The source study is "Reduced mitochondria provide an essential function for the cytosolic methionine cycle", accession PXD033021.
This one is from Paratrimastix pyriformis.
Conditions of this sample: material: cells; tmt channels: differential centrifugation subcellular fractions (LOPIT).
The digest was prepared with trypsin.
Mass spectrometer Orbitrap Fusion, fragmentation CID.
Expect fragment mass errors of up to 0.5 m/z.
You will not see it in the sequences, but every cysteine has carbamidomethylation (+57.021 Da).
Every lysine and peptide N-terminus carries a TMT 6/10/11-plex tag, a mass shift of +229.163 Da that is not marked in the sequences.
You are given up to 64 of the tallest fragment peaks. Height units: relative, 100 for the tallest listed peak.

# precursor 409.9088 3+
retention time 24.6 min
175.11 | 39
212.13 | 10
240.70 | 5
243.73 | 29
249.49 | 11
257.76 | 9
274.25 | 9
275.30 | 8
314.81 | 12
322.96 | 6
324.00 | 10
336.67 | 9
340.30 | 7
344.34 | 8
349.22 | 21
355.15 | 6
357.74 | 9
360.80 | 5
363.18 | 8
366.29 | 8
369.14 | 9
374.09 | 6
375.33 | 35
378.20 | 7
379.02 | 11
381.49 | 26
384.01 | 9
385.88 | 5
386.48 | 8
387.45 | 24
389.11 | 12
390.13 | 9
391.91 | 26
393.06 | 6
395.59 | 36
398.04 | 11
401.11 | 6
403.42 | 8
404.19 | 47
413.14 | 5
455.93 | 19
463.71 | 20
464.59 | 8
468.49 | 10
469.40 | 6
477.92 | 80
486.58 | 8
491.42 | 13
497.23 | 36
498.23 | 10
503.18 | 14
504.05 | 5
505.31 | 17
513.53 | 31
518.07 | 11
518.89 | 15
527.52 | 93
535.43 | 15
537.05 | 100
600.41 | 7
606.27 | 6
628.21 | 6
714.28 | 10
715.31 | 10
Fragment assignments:
- y1, 175.11
- y2, 274.25
- y3, 375.33
- y4, 503.18
- y6, 714.28
- y6^2, 357.74
- b2^2, 257.76
- b4^2, 363.18
- b6^2, 477.92
- b7^2, 527.52
- prec-H2O^3, 404.19
- y4 isotope, 504.05
Potential peptides: {"RQPNQTVR": "probable"}
Chemical formula: C48[13C]4H91N18[15N]O15
Intensity explained: 33%
Bond coverage: 5 of 7
Source protein: Narbonolide/10-deoxymethynolide synthase PikA1 (PAPYR_8948, A0ABQ8U9J5)
Residues: 10779-10786
Neutral mass: 1226.705 Da
Residues whose order the peaks leave open: R1-Q2, P3-N4